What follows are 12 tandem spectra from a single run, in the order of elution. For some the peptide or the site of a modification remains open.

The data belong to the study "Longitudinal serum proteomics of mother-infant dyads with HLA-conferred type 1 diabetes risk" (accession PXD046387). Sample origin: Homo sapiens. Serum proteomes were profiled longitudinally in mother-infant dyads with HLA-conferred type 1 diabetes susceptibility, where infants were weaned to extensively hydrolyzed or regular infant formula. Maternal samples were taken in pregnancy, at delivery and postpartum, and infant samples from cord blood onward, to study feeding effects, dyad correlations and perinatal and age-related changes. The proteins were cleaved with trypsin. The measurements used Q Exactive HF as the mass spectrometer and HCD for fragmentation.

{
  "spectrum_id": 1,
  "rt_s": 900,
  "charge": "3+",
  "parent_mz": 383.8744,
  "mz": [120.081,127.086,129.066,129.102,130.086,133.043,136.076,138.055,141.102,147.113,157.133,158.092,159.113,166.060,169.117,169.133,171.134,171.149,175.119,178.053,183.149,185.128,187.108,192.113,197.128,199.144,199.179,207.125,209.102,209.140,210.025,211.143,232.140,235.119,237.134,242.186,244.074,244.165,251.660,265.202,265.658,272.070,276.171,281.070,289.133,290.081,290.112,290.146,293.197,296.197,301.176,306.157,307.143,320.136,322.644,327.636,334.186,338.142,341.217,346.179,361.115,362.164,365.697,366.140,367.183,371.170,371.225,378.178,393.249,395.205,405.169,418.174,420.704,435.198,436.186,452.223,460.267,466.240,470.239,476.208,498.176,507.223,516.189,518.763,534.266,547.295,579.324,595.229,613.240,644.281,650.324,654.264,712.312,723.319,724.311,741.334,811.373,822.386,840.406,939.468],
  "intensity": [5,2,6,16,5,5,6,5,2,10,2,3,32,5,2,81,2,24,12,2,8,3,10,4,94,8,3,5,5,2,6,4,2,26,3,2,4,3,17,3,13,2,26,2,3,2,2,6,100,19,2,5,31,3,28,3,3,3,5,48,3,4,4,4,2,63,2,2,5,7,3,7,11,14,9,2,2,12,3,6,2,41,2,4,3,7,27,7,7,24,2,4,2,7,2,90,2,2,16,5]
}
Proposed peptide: LPVVPHAEC[+57.0215]K (prob. 0.99)
Formula: C51H84N14O14S
Theoretical neutral mass: 1148.6012 Da
Protein match: Isoform 2 of Mannan-binding lectin serine protease 1 (MASP1, P48740-2)
Observed mass: 1148.601 Da
Labelled peaks: 129.102 y1-H2O, 130.086 y1-NH3, 133.043 immonium C(cam), 147.113 y1, 183.149 a2, 211.143 b2, 289.133 y2-H2O, 290.112 y2-NH3, 296.197 int(PVV), 306.157 int(PHA), 307.143 y2, 320.136 int(HAE-H2O), 322.644 y5^2, 334.186 int(VPH), 338.142 int(HAE), 346.179 y9^3, 361.115 int(AEC[+57.0215]), 362.164 y6-H2O^2, 371.170 y6^2, 393.249 int(PVVP), 418.174 y3-H2O, 420.704 y7^2, 435.198 int(PHAE), 436.186 y3, 470.239 y8^2, 498.176 int(HAEC[+57.0215]), 507.223 y4, 518.763 y9^2, 595.229 int(PHAEC[+57.0215]), 644.281 y5, 723.319 y6-H2O, 724.311 y6-NH3, 741.334 y6, 822.386 y7-H2O, 840.406 y7, 939.468 y8

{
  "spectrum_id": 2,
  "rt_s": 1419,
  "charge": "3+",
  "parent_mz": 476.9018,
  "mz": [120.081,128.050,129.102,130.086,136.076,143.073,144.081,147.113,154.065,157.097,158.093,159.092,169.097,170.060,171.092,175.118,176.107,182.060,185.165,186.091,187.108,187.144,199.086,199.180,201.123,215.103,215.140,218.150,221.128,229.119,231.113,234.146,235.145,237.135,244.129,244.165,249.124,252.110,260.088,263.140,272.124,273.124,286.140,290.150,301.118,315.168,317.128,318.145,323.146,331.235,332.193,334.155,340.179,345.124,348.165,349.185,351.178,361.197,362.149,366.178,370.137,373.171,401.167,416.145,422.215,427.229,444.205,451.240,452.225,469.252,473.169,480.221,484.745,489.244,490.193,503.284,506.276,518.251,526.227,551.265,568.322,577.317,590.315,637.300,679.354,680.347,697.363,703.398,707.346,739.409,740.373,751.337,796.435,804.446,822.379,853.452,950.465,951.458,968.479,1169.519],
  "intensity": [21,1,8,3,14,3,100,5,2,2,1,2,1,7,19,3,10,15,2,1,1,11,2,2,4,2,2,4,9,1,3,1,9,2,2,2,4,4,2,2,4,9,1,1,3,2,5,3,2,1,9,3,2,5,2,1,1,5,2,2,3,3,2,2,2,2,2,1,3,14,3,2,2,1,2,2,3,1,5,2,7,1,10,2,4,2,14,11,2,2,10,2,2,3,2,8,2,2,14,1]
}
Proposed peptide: none found
Observed mass: 1427.684 Da

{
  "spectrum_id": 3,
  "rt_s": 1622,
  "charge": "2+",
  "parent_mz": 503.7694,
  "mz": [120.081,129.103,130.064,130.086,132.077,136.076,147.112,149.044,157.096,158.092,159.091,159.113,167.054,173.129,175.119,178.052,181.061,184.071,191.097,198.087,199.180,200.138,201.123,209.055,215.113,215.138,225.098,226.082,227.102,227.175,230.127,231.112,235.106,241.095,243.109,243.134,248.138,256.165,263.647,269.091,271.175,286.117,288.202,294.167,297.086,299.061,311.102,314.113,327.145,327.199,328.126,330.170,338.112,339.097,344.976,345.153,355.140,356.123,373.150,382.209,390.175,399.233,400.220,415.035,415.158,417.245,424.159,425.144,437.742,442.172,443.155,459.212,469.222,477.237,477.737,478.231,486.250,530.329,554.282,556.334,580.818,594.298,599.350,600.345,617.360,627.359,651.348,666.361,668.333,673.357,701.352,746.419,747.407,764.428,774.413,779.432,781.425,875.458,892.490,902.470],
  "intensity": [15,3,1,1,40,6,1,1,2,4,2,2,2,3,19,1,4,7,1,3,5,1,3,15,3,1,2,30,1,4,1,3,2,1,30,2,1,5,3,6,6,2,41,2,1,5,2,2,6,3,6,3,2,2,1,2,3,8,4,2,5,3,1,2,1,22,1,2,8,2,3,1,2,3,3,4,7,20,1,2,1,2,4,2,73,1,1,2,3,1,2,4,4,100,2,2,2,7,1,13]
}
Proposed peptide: unidentified
Observed mass: 1005.524 Da

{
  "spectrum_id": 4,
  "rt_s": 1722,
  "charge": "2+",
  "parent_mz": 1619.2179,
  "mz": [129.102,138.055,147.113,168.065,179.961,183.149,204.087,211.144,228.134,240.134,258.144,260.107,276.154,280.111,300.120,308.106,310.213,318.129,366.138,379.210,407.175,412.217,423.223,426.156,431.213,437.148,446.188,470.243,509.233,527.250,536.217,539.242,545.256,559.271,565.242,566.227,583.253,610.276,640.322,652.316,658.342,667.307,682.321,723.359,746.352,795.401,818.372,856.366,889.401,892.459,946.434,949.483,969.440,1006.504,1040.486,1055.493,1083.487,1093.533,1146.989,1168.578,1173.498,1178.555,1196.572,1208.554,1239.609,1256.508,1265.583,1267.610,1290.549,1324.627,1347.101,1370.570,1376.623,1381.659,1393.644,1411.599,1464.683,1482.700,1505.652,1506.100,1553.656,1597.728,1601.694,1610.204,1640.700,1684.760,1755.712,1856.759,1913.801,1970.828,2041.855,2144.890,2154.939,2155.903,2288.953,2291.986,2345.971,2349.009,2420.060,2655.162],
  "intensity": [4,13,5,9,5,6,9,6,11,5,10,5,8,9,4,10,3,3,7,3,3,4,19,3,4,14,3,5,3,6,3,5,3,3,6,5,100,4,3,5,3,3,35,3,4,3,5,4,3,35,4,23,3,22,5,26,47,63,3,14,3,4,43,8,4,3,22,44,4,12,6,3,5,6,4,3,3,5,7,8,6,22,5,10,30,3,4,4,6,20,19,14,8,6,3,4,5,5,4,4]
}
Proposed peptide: VQSTELC[+57.0215]AGHLAGGTDSC[+57.0215]QGDSGGPLVC[+57.0215]FEK (prob. 0.99)
Formula: C132H209N39O50S3
Theoretical neutral mass: 3236.4173 Da
Protein match: Plasminogen (PLG, P00747)
Observed mass: 3236.421 Da
Labelled peaks: 129.102 y1-H2O, 147.113 y1, 183.149 int(PL-CO), 211.144 int(PL), 228.134 b2, 258.144 y2-H2O, 260.107 int(VC[+57.0215]), 276.154 y2, 280.111 int(C[+57.0215]F-CO), 300.120 int(STE-H2O), 308.106 int(C[+57.0215]F), 310.213 int(PLV), 318.129 int(STE), 379.210 int(AGHL), 407.175 int(VC[+57.0215]F), 423.223 y3, 426.156 int(C[+57.0215]AGH), 431.213 int(STEL), 437.148 int(C[+57.0215]FE), 446.188 int(QSTE), 470.243 int(PLVC[+57.0215]), 527.250 b5-H2O, 536.217 int(VC[+57.0215]FE), 545.256 b5, 565.242 y4-H2O, 566.227 y4-NH3, 583.253 y4, 640.322 b6-H2O, 658.342 b6, 682.321 y5, 746.352 int(PLVC[+57.0215]FE), 795.401 y6, 818.372 b7, 889.401 b8, 892.459 y7, 946.434 b9, 949.483 y8, 1006.504 y9, 1055.493 a10, 1083.487 b10, 1093.533 y10, 1168.578 a11, 1173.498 b24^2, 1178.555 b11-H2O, 1196.572 b11, 1208.554 y11, 1239.609 a12, 1265.583 y12, 1267.610 b12, 1290.549 y25^2, 1324.627 b13, 1347.101 y26^2, 1376.623 y13-NH3, 1381.659 b14, 1393.644 y13, 1411.599 y27^2, 1464.683 b15-H2O, 1482.700 b15, 1505.652 y29^2, 1553.656 y14, 1597.728 b16, 1610.204 parent-H2O^2, 1640.700 y15, 1684.760 b17, 1755.712 y16, 1856.759 y17, 1913.801 y18, 1970.828 y19, 2041.855 y20, 2144.890 b21, 2154.939 y21, 2288.953 b23, 2291.986 y22, 2345.971 b24, 2349.009 y23, 2420.060 y24, 2655.162 b27

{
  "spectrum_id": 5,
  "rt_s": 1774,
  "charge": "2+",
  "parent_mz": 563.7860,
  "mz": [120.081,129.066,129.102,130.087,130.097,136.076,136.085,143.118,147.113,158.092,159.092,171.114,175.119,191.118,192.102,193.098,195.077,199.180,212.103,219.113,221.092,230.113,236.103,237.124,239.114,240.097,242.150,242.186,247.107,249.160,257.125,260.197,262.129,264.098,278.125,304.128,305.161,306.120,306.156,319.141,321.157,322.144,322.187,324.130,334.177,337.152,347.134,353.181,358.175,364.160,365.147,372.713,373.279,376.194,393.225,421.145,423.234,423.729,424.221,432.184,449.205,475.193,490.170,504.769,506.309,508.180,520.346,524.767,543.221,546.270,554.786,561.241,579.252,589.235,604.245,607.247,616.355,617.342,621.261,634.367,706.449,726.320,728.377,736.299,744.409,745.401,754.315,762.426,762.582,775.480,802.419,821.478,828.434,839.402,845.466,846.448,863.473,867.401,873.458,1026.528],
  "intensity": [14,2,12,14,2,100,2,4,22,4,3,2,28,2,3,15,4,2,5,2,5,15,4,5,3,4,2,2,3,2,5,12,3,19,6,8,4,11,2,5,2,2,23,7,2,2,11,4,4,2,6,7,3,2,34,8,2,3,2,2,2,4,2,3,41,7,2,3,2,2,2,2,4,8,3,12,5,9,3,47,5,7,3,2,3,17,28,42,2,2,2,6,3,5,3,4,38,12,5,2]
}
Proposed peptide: unassigned
Observed mass: 1125.557 Da

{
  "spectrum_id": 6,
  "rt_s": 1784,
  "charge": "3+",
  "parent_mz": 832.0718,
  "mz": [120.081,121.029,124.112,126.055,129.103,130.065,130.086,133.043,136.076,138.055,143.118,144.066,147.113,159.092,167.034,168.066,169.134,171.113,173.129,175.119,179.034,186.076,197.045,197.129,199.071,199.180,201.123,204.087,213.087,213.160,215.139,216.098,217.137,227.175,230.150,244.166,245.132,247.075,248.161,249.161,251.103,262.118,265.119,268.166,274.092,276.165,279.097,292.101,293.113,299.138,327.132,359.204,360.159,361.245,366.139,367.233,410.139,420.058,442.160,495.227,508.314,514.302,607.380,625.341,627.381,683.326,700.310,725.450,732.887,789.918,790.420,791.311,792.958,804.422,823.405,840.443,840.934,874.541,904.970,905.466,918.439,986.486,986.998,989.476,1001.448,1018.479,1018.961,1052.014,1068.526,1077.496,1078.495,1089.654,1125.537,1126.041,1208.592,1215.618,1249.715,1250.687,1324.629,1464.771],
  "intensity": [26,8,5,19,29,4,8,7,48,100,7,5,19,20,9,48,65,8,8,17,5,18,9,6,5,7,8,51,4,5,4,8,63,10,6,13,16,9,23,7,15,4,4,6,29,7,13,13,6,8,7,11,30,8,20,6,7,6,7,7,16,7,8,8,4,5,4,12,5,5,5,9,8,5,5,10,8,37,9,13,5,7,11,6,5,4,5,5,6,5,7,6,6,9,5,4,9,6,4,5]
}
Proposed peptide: IMDYYETNSQC[+57.0215]SKPGIVFITK (prob. 0.99)
Formula: C111H172N26O35S2
Theoretical neutral mass: 2493.1920 Da
Protein match: C-C motif chemokine 14 (CCL14, Q16627)
Observed mass: 2493.194 Da
Labelled peaks: 120.081 immonium F, 129.103 y1-H2O, 130.086 y1-NH3, 133.043 immonium C(cam), 136.076 immonium Y, 147.113 y1, 217.137 a2, 230.150 y2-H2O, 245.132 b2, 248.161 y2, 268.166 int(PGI), 360.159 b3, 361.245 y3, 367.233 int(PGIV), 410.139 int(MDY), 442.160 int(DYY), 508.314 y4, 514.302 int(PGIVF), 607.380 y5, 789.918 y14^2, 790.420 y14^2 13C, 840.443 y15^2, 874.541 y8, 904.970 y16^2, 905.466 y16^2 13C, 986.486 y17^2, 1089.654 y10, 1125.537 y19^2, 1126.041 y19^2 13C, 1464.771 y13

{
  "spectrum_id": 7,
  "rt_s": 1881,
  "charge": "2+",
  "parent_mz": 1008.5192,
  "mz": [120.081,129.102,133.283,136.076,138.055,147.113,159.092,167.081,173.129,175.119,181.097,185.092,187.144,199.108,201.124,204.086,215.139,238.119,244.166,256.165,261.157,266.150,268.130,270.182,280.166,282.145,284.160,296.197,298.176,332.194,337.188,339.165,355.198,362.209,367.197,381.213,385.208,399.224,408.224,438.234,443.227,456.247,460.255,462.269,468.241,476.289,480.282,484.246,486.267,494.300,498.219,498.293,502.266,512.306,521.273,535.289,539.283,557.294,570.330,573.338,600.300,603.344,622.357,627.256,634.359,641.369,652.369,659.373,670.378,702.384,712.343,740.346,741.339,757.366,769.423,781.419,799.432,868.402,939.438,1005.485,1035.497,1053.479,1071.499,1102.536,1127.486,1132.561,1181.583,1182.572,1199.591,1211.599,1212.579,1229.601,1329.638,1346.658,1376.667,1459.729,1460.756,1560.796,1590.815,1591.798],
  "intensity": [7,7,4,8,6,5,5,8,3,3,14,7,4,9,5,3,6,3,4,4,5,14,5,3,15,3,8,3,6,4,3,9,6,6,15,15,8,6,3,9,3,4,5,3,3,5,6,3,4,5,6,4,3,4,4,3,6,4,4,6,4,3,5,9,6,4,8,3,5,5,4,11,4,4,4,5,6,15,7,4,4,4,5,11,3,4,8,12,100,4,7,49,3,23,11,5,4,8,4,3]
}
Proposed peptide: ATPSVTLFPPSSEELQANK (prob. 0.99)
Formula: C89H142N22O31
Theoretical neutral mass: 2015.0211 Da
Protein match: Immunoglobulin lambda-like polypeptide 1 (IGLL1, P15814)
Observed mass: 2015.024 Da
Labelled peaks: 120.081 immonium F, 129.102 y1-H2O, 147.113 y1, 261.157 y2, 266.150 int(PSV-H2O), 282.145 int(PPS), 284.160 int(PSV), 332.194 y3, 339.165 b4-H2O, 362.209 int(TLF), 385.208 int(TPSV), 438.234 b5-H2O, 443.227 y4-NH3, 456.247 b5, 460.255 y4, 498.219 int(PPSSE), 498.293 int(PSVTL), 539.283 b6-H2O, 557.294 b6, 573.338 y5, 600.300 y11^2, 652.369 b7-H2O, 670.378 b7, 702.384 y6, 799.432 b8-H2O, 1005.485 y9, 1102.536 y10, 1181.583 y11-H2O, 1182.572 y11-NH3, 1199.591 y11, 1329.638 y12-NH3, 1346.658 y12, 1560.796 y14

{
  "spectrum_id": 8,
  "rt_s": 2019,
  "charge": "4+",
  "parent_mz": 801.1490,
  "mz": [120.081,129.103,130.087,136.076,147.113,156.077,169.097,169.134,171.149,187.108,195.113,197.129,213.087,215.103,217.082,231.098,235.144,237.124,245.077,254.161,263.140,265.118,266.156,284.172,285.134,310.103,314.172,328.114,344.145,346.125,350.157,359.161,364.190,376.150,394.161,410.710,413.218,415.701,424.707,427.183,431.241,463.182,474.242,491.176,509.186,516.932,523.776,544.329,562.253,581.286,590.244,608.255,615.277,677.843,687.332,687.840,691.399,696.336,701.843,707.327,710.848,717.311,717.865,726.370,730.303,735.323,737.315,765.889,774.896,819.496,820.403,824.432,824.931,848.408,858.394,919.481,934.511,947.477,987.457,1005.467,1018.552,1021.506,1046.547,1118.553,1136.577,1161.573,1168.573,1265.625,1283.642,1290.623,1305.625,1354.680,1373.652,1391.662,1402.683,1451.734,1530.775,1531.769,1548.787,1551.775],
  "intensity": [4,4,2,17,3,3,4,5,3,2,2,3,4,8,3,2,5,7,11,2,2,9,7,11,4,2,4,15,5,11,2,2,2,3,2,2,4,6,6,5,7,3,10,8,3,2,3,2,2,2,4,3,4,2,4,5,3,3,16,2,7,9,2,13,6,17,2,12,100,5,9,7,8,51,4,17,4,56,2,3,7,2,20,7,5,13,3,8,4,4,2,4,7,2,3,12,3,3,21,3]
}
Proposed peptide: RPC[+57.0215]FSSLVVDETYVPPAFSDDKFIFHK (prob. 0.99)
Formula: C149H217N35O42S
Theoretical neutral mass: 3200.5641 Da
Protein match: Alpha-fetoprotein (AFP, P02771)
Observed mass: 3200.567 Da
Labelled peaks: 120.081 immonium F, 129.103 y1-H2O, 130.087 y1-NH3, 136.076 immonium Y, 147.113 y1, 169.097 int(PA), 169.134 int(VP-CO), 187.108 int(VD-CO), 195.113 int(PP), 197.129 int(VP), 213.087 int(ET-H2O), 215.103 int(VD), 217.082 int(DE-CO), 231.098 int(ET), 235.144 int(YV-CO), 237.124 int(TY-CO), 245.077 int(DE), 254.161 b2, 263.140 int(YV), 265.118 int(TY), 284.172 y2, 285.134 int(FH), 314.172 int(VVD), 328.114 int(DET-H2O), 344.145 int(VDE), 346.125 int(DET), 359.161 b6-H2O^2, 376.150 int(ETY-H2O), 394.161 int(ETY), 413.218 int(PPAF), 415.701 b7-H2O^2, 424.707 b7^2, 431.241 y3, 474.242 b8^2, 509.186 int(DETY), 516.932 y13^3, 523.776 b9^2, 544.329 y4, 581.286 b10^2, 615.277 int(PPAFSD), 677.843 y11^2, 687.332 b12-H2O^2, 691.399 y5, 696.336 b12^2, 707.327 a6, 717.311 b6-H2O, 726.370 y12^2, 735.323 b6, 765.889 y13-H2O^2, 774.896 y13^2, 824.432 y14^2, 824.931 y14^2 13C, 848.408 b7, 919.481 a8, 934.511 y7, 947.477 b8, 1018.552 a9, 1046.547 b9, 1118.553 y9-H2O, 1136.577 y9, 1161.573 b10, 1265.625 y10-H2O, 1283.642 y10, 1290.623 b11, 1354.680 y11, 1373.652 b12-H2O, 1391.662 b12, 1451.734 y12, 1530.775 y13-H2O, 1531.769 y13-NH3, 1548.787 y13

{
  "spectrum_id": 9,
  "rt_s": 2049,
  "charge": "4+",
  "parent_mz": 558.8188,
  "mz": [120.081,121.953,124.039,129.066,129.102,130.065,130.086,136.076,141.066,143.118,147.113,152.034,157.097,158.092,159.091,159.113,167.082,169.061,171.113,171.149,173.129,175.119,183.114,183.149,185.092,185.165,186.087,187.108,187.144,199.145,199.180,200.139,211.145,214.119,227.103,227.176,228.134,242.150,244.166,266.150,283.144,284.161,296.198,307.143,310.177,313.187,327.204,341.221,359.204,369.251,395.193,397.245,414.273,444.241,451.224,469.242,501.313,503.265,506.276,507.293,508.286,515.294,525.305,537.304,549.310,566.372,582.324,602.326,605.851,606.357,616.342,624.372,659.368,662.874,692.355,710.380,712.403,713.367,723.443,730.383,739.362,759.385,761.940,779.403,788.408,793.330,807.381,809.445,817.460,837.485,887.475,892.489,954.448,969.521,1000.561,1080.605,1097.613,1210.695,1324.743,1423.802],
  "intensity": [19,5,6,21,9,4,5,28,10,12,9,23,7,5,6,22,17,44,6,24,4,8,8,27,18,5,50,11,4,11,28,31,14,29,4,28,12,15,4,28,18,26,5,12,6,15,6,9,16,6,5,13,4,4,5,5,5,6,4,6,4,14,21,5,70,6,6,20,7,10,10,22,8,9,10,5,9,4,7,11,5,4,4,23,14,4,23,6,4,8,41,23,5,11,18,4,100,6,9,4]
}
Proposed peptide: GQPSVLQVVNLPIVERPVC[+57.0215]K (prob. 0.99)
Formula: C99H170N28O28S
Theoretical neutral mass: 2231.2460 Da
Protein match: Prothrombin (F2, P00734)
Observed mass: 2231.246 Da
Labelled peaks: 129.102 y1-H2O, 130.086 y1-NH3, 147.113 y1, 158.092 a2, 169.061 b2-NH3, 186.087 b2, 266.150 int(PSV-H2O), 283.144 b3, 284.161 int(PSV), 307.143 y2, 313.187 int(VVN), 327.204 int(QVV), 397.245 int(PSVL), 444.241 y7^2, 469.242 b5, 503.265 y4, 525.305 int(PSVLQ), 549.310 y9^2, 582.324 b6, 605.851 y10^2, 606.357 y10^2 13C, 624.372 int(PSVLQV), 659.368 y5, 662.874 y11^2, 710.380 b7, 712.403 y12^2, 761.940 y13^2, 788.408 y6, 809.445 b8, 817.460 y14-NH3^2, 887.475 y7, 1000.561 y8, 1097.613 y9, 1210.695 y10, 1324.743 y11, 1423.802 y12

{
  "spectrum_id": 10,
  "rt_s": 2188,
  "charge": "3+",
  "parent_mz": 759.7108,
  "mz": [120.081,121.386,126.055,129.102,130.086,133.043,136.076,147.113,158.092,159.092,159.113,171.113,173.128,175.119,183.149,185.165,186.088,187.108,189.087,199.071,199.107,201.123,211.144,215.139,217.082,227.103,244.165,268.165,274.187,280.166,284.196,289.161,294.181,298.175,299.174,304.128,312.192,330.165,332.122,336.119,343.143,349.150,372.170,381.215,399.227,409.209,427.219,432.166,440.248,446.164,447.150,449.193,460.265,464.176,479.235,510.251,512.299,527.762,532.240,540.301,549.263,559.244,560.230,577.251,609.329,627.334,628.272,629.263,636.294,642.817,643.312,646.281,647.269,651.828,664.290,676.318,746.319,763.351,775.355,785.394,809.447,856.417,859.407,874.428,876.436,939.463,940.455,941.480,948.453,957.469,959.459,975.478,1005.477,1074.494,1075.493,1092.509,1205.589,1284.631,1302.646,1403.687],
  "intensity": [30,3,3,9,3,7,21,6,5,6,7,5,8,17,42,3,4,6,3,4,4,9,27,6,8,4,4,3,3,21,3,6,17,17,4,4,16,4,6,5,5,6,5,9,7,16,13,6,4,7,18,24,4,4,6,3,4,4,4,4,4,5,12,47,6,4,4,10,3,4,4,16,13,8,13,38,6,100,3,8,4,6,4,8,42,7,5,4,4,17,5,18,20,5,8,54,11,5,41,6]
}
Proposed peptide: QGYDLSPLTPLSELSVQC[+57.0215]NR (prob. 0.99)
Formula: C97H157N27O34S
Theoretical neutral mass: 2276.1107 Da
Protein match: Coagulation factor XIII B chain (F13B, P05160)
Observed mass: 2276.111 Da
Labelled peaks: 133.043 immonium C(cam), 136.076 immonium Y, 158.092 a2, 159.113 int(SV-CO), 171.113 int(TP-CO), 173.128 int(LS-CO), 175.119 y1, 183.149 int(PL-CO), 186.088 b2, 187.108 int(SV), 189.087 int(SE-CO), 199.071 int(SE-H2O), 199.107 int(TP), 201.123 int(LS), 211.144 int(PL), 215.139 int(LT), 217.082 int(SE), 280.166 int(LSP-H2O), 289.161 y2, 294.181 int(PLT-H2O), 298.175 int(LSP), 312.192 int(PLT), 330.165 int(LSE), 332.122 b3-NH3, 336.119 int(GYD), 349.150 b3, 427.219 int(PLSE), 432.166 y3-NH3, 446.164 b4-H2O, 447.150 b4-NH3, 449.193 y3, 464.176 b4, 540.301 int(PLSEL), 559.244 b5-H2O, 560.230 b5-NH3, 627.334 int(PLSELS), 636.294 a6, 642.817 y11-H2O^2, 643.312 y11-NH3^2, 646.281 b6-H2O, 647.269 b6-NH3, 651.828 y11^2, 664.290 b6, 676.318 y5, 746.319 y6-NH3, 763.351 y6, 856.417 b8-H2O, 859.407 y7-NH3, 874.428 b8, 876.436 y7, 957.469 b9-H2O, 975.478 b9, 1005.477 y8, 1074.494 y9-H2O, 1075.493 y9-NH3, 1092.509 y9, 1205.589 y10, 1284.631 y11-H2O, 1302.646 y11, 1403.687 y12

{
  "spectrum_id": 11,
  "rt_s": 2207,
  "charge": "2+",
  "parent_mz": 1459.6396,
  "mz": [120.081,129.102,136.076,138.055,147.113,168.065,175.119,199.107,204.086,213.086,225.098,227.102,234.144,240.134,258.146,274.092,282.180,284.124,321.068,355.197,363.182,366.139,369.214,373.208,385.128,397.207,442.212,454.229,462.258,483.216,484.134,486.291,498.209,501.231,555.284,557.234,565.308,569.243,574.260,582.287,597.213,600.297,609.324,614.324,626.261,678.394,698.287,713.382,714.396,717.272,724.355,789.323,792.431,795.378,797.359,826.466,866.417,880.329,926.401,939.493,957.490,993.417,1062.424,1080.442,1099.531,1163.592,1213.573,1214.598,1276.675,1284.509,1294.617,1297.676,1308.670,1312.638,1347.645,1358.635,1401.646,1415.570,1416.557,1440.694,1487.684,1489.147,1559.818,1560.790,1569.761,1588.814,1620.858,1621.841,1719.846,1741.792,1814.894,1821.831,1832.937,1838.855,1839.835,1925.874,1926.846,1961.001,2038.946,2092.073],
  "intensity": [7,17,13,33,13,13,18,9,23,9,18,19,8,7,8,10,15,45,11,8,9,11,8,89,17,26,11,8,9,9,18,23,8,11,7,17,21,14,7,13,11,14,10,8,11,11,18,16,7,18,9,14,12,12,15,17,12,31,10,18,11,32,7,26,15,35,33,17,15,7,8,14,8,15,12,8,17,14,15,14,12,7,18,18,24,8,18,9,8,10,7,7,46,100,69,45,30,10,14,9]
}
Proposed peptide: DPALC[+57.0215]C[+57.0215]YLSPGDEQVNC[+57.0215]FNINYLR (prob. 0.90)
Formula: C125H188N34O41S3
Theoretical neutral mass: 2917.2833 Da
Protein match: Extracellular matrix protein 1 (ECM1, Q16610)
Observed mass: 2917.265 Da
Labelled peaks: 120.081 immonium F, 136.076 immonium Y, 175.119 y1, 213.086 b2, 282.180 int(PAL), 284.124 b3, 355.197 int(LSPG), 369.214 a4, 397.207 b4, 442.212 int(PALC[+57.0215]), 484.134 int(C[+57.0215]C[+57.0215]Y), 557.234 b5, 565.308 y4, 597.213 int(LC[+57.0215]C[+57.0215]Y), 678.394 y5, 717.272 b6, 792.431 y6, 880.329 b7, 939.493 y7, 993.417 b8, 1062.424 b9-H2O, 1080.442 b9, 1099.531 y8, 1213.573 y9, 1312.638 y10, 1440.694 y11, 1569.761 y12, 1741.792 y14, 1821.831 y15-NH3, 1838.855 y15, 1925.874 y16, 2038.946 y17

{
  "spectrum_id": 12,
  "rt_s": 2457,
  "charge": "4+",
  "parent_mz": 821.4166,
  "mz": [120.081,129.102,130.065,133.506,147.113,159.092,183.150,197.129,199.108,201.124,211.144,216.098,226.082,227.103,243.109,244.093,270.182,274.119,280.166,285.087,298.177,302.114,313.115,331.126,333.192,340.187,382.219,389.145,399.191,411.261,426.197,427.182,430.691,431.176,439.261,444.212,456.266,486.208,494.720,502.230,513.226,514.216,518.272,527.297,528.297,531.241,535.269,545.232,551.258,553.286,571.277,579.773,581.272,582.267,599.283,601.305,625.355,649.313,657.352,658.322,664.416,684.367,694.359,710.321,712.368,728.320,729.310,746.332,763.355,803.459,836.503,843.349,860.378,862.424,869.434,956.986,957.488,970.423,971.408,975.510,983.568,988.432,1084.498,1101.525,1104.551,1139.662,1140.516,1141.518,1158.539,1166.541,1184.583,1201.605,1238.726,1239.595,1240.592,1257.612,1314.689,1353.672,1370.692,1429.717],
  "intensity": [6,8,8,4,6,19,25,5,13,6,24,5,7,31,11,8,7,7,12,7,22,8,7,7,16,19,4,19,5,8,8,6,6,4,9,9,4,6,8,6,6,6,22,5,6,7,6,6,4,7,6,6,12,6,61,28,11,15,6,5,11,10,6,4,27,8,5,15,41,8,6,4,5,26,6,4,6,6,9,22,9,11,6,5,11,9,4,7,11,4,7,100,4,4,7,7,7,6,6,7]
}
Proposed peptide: QDSLSSQNQLGVLPLSWDIPELVNMGQWK (prob. 0.99)
Formula: C146H228N38O46S
Theoretical neutral mass: 3281.6391 Da
Protein match: Complement C3 (C3, P01024)
Observed mass: 3281.637 Da
Labelled peaks: 129.102 y1-H2O, 147.113 y1, 159.092 immonium W, 183.150 int(LP-CO), 199.108 int(PE-CO), 201.124 int(SL), 211.144 int(LP), 216.098 a2, 226.082 b2-H2O, 227.103 int(PE), 243.109 int(QN), 244.093 b2, 270.182 int(LGV), 274.119 int(SW), 280.166 int(PLS-H2O), 298.177 int(PLS), 302.114 int(WD), 313.115 b3-H2O, 331.126 b3, 333.192 y2, 340.187 int(IPE), 389.145 int(SWD), 411.261 int(LPLS), 426.197 b4-H2O, 427.182 b4-NH3, 444.212 b4, 502.230 int(LSWD), 513.226 b5-H2O, 514.216 b5-NH3, 518.272 y4, 531.241 b5, 599.283 int(PLSWD), 601.305 y10^2, 649.313 y5, 712.368 int(PLSWDI), 728.320 b7-H2O, 729.310 b7-NH3, 746.332 b7, 763.355 y6, 843.349 b8-NH3, 860.378 b8, 862.424 y7, 956.986 y16^2, 957.488 y16^2 13C, 970.423 b9-H2O, 971.408 b9-NH3, 975.510 y8, 988.432 b9, 1084.498 b10-NH3, 1101.525 b10, 1104.551 y9, 1141.518 b11-NH3, 1158.539 b11, 1184.583 y10-NH3, 1201.605 y10, 1239.595 b12-H2O, 1240.592 b12-NH3, 1257.612 b12, 1314.689 y11, 1353.672 b13-NH3, 1370.692 b13, 1429.717 y12